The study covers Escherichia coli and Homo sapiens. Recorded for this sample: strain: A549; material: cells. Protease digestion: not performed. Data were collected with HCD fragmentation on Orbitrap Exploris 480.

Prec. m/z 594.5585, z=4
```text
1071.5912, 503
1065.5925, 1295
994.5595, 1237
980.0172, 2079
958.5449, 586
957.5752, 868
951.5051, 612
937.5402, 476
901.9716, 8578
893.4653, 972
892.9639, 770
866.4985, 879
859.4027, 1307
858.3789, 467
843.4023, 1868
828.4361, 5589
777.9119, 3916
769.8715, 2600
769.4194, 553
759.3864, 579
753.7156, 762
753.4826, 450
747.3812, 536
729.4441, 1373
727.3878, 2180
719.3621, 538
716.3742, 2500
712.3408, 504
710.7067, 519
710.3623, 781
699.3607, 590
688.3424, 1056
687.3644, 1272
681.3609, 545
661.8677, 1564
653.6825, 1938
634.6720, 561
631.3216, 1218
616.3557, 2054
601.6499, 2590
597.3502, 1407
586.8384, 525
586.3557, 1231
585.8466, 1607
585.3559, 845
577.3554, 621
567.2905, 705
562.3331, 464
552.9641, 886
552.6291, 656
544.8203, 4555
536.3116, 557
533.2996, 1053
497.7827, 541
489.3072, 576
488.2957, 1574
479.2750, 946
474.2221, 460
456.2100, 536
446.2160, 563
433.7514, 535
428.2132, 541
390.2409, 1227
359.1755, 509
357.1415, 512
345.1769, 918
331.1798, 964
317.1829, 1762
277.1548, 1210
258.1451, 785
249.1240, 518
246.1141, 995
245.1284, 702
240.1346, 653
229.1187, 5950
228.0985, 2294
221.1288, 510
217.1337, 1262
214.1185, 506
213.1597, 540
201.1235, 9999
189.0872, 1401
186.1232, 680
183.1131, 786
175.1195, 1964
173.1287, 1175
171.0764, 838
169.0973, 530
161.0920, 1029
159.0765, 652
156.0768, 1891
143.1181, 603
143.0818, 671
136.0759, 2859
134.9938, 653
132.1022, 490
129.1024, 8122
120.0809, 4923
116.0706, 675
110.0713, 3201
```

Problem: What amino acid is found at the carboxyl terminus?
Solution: The residue is arginine (R).

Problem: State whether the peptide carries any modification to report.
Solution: None to report.

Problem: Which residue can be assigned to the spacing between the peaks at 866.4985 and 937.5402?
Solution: The gap comes to 71.0417. The residue that fits is alanine (A), residue mass 71.0371.

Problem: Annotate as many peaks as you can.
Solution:
110.07 → imm(H)
120.08 → imm(F)
159.08 → internal-TG
161.09 → internal-ST-CO
171.08 → internal-ST-H2O
175.12 → y1
189.09 → internal-ST
201.12 → a2
221.13 → internal-FT-CO
229.12 → b2
240.13 → internal-EK-H2O
249.12 → internal-FT
258.15 → internal-EK
345.18 → internal-STGV
433.75 → y8 2+
456.21 → b5-H2O
474.22 → b5
488.30 → y5
497.78 → y10 2+
533.30 → y11 2+
552.63 → y16 3+
552.96 → y16 3+ 13C
597.35 → y12 2+
601.65 → y17 3+
616.36 → y6
634.67 → y18 3+
653.68 → y19 3+
661.87 → y13 2+
687.36 → y20 3+
716.37 → y21 3+
727.39 → y14 2+
729.44 → y7
759.39 → y22 3+
777.91 → y15 2+
828.44 → y16 2+
866.50 → y8
892.96 → y17-H2O 2+
893.47 → y17-NH3 2+
901.97 → y17 2+
937.54 → y9
951.51 → y18 2+
980.02 → y19 2+
994.56 → y10
1065.59 → y11

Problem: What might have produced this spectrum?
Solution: VESTGVFTTMEKAGAHLQGGAKR 99%